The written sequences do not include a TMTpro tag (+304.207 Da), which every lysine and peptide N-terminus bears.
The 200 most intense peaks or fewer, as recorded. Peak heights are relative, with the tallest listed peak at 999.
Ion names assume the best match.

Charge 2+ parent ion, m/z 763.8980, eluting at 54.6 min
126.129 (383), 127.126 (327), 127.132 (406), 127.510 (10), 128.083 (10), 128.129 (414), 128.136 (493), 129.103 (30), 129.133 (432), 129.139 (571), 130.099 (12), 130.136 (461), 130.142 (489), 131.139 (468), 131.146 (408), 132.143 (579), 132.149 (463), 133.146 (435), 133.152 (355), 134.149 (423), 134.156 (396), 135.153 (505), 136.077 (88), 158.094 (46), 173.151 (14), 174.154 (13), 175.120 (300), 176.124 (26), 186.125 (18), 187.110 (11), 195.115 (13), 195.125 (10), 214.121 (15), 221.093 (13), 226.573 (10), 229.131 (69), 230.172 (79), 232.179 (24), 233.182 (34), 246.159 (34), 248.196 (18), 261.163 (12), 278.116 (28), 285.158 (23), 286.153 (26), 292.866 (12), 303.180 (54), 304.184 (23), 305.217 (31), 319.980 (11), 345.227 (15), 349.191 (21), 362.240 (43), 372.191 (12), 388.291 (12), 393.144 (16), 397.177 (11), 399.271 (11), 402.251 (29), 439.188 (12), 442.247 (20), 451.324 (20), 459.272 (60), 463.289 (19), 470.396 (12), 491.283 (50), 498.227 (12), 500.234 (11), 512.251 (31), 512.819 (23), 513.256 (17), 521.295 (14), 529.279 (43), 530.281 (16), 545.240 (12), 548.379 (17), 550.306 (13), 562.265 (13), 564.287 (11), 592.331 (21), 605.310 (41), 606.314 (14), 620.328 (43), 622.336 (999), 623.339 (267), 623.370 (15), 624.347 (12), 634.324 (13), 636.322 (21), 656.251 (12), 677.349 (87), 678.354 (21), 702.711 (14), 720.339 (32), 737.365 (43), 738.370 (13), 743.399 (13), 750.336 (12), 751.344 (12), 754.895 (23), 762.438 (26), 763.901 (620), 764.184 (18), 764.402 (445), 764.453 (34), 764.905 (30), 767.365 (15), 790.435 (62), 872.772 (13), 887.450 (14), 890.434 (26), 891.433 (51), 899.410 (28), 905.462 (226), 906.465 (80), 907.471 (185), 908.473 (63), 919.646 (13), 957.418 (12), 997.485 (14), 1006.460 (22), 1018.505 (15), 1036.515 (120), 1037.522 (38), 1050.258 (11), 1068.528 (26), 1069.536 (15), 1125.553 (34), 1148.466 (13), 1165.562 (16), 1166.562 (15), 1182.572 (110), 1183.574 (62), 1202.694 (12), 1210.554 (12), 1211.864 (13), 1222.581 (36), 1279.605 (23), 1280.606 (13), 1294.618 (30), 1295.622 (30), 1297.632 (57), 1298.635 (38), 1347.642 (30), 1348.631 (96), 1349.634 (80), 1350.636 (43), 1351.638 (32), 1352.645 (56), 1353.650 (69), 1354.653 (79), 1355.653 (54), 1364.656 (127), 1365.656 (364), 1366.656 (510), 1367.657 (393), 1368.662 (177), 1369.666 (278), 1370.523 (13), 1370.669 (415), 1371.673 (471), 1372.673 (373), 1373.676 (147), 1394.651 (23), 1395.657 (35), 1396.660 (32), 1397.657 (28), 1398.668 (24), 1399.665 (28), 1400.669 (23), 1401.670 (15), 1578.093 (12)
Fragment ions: 622.336 y6 | 763.901 precursor++ | 132.143 tag reporter | 129.139 tag reporter | 135.153 tag reporter | 128.136 tag reporter | 130.142 tag reporter | 131.139 tag reporter | 132.149 tag reporter | 130.136 tag reporter | 764.402 precursor++ isotope | 133.146 tag reporter | 129.133 tag reporter | 134.149 tag reporter | 128.129 tag reporter | 131.146 tag reporter | 127.132 tag reporter | 134.156 tag reporter | 126.129 tag reporter | 133.152 tag reporter | 127.126 tag reporter | 175.120 y1 | 623.339 y6 isotope | 905.462 b6 | 907.471 y9 | 1036.515 y10 | 1182.572 b9 | 136.077 Imm-Y | 677.349 b4 | 906.465 b6 isotope | 229.131 y2-NH3 | 908.473 y9 isotope | 790.435 b5 | 1183.574 b9 isotope | 459.272 y5 | 491.283 b2 | 158.094 y1-NH3 | 620.328 b3 | 737.365 y7 | 362.240 b1 | 605.310 y6-NH3 | 1037.522 y10 isotope | 1125.553 b8 | 246.159 y2 | 720.339 y7-NH3 | 305.217 tag ion | 764.905 precursor++ 2nd isotope | 402.251 y4 | 278.116 int YGG | 1068.528 b7 | 176.124 y1 isotope | 762.438 a5 | 285.158 int GGVA | 754.895 precursor-H2O++ | 592.331 a3 | 678.354 b4 isotope | 442.247 y5-NH3 | 463.289 a2 | 393.144 int DYGG | 1165.562 y11 | 345.227 y3 | 1166.562 y11 isotope | 1018.505 y10-H2O | 214.121 int GGV | 1069.536 b7 isotope | 606.314 y6-NH3 isotope | 887.450 b6-H2O | 221.093 int YG | 738.370 y7 isotope | 624.347 y6 2nd isotope
Proposed sequence: GEEGLDYGGVAR (prob. 0.99)
Chemical formula: C59[13C]7H104N16[15N]2O23
Error: +7.7 ppm
Neutral mass: 1525.781 Da

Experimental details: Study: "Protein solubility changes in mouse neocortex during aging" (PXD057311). This sample is of Mus musculus origin. Sample conditions: run type: fraction series; material: neocortex; fraction: basic pH fraction 30. Protease used: trypsin. Instrument: Orbitrap Exploris 480 (fragmentation by HCD).